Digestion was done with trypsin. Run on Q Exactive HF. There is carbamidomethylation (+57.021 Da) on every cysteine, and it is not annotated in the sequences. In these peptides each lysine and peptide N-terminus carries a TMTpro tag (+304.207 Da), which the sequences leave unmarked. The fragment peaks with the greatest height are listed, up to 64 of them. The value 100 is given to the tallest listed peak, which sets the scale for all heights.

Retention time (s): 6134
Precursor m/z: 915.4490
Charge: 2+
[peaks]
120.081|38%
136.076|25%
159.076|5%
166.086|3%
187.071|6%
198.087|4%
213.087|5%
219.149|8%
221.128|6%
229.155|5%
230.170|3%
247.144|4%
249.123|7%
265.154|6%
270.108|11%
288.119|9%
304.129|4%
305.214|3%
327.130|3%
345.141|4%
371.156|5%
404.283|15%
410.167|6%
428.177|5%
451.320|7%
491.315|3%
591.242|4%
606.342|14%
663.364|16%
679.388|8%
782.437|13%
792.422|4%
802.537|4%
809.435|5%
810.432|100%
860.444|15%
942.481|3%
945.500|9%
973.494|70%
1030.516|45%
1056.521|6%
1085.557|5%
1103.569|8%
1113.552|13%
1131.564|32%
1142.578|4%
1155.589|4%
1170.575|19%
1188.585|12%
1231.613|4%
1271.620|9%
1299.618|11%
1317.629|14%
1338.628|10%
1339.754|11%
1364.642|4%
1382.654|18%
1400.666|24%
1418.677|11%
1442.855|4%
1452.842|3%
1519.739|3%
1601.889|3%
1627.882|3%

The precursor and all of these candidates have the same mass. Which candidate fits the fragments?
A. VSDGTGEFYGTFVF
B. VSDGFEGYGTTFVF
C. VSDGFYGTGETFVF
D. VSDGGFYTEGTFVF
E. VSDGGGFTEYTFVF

Pick C, VSDGFYGTGETFVF. Tally of matched b and y ions: 8 for A, 9 for B, 13 for C, 10 for D and 8 for E.

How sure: 99%
Annotation: 810.432 is b(5) | 973.494 is b(6) | 1030.516 is b(7) | 120.081 is immonium F | 1131.564 is b(8) | 136.076 is immonium Y | 1400.666 is b(11)-H2O | 1170.575 is b(9)-H2O | 663.364 is b(4) | 404.283 is b(1) | 1317.629 is b(10) | 606.342 is b(3) | 782.437 is a(5) | 1113.552 is b(8)-H2O | 1188.585 is b(9) | 270.108 is internal TGE-H2O | 1299.618 is b(10)-H2O | 1418.677 is b(11) | 945.500 is a(6) | 288.119 is internal TGE | 1103.569 is a(8) | 249.123 is internal TF | 265.154 is y(2) | 221.128 is internal TF-CO | 187.071 is internal GE | 159.076 is internal GT | 792.422 is b(5)-H2O | 247.144 is y(2)-H2O | 345.141 is internal GTGE | 166.086 is y(1) | 491.315 is b(2) | 305.214 is whole tag